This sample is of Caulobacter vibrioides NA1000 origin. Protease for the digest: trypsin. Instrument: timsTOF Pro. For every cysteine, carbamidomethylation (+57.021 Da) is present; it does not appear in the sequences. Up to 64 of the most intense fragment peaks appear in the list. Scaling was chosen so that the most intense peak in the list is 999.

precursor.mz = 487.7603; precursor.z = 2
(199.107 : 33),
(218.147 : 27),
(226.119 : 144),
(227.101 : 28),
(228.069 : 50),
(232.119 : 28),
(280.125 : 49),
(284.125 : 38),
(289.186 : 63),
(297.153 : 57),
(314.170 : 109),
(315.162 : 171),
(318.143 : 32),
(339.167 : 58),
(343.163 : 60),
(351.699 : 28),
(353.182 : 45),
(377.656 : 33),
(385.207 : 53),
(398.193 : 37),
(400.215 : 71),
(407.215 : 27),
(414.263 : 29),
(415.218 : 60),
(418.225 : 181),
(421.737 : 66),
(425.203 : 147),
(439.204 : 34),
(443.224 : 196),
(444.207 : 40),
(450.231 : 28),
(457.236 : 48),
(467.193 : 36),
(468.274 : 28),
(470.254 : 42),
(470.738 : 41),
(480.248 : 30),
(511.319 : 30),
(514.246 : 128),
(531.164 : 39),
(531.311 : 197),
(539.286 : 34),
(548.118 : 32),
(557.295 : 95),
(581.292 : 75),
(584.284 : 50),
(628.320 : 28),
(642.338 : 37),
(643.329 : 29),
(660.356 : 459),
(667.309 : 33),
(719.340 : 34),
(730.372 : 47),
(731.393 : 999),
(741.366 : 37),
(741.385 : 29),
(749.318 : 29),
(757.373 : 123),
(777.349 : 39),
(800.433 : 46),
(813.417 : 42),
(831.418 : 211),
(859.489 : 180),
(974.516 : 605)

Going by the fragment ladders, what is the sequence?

Given a precursor m/z of 487.7603 and a charge of 2+, the neutral mass equals 973.506 Da.

The y ions, taken from the C-terminus, build up from water plus a proton (19.018):
y2 218.147: +199.129 = a gap that fits A + K (order open)
y3 289.186: +71.039 = A
y4 418.225: +129.039 = E
y5 531.311: +113.086 = L/I
y6 660.356: +129.045 = E
y7 731.393: +71.037 = A
y8 859.489: +128.096 = K
Whole peptide (MH+) minus the last y ion: 115.02 = D

b series from the N-terminal end, starting value H+ (1.007):
b? 315.162: +314.155 = a gap that fits K + W, or Q + W (order open)
b? 444.207: +129.045 = E
b? 557.295: +113.088 = L/I
b? 757.373: +200.078 = a gap that fits A + E (order open)
Subtract the last b ion from the whole peptide (MH+, less water): 199.13 = a gap that fits A + K (order open)

Reading, N- to C-terminus: DKAELEA{199.129} (unresolved stretches are given as masses). L = Leu or Ile.

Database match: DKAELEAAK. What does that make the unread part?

Gap 199.129 -> AK (199.132)
Calculated mass 973.508 Da; observed 973.506 Da.

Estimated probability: 99%
Labelled peaks: y2 at 218.147, y3 at 289.186, y4 at 418.225, y5 at 531.311, y6 at 660.356, y7 at 731.393, y8 at 859.489, b3 at 315.162, b4 at 444.207, b5 at 557.295, b7 at 757.373, y4-18 at 400.215, y6-18 at 642.338, y6-17 at 643.329, y8-17^2 at 421.737, b2-18 at 226.119, b2-17 at 227.101, b3-18 at 297.153, b5-18 at 539.286, precursor at 974.516, int. AEL at 314.170, int. LEAA at 385.207